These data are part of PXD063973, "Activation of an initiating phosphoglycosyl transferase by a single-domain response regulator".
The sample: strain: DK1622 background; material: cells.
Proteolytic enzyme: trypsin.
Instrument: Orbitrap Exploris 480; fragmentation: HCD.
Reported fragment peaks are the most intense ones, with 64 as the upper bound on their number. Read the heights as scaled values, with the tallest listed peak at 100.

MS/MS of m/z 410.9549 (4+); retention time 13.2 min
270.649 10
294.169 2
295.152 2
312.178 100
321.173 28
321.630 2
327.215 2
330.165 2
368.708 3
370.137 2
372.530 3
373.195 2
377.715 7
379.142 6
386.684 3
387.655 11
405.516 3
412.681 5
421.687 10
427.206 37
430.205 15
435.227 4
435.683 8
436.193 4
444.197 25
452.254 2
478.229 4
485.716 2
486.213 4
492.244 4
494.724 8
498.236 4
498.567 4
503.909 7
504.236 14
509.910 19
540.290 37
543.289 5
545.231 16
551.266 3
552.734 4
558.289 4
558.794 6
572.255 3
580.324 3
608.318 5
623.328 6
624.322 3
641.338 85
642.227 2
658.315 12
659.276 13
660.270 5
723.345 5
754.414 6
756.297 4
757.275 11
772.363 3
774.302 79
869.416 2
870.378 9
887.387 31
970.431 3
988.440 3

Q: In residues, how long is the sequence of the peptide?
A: Length: 14 residues.

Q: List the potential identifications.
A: IGRTDDNDITLDHR
Assignment confidence: near certain, 99%
Other possibilities: n/a

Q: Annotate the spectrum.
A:
312.178 y2
641.338 y5
540.290 y4
427.206 y3
887.387 b8
321.173 y5(2+)
444.197 b8(2+)
509.910 y13(3+)
430.205 internal GRTD
658.315 b6
270.649 y4(2+)
435.683 b8-17(2+)
377.715 y6(2+)
623.328 y5-18
543.289 b5
435.227 y7(2+)
386.684 b7(2+)
772.363 b7
551.266 b10(2+)
368.708 y6-18(2+)
294.169 y2-18
295.152 y2-17
327.215 b3
330.165 internal DIT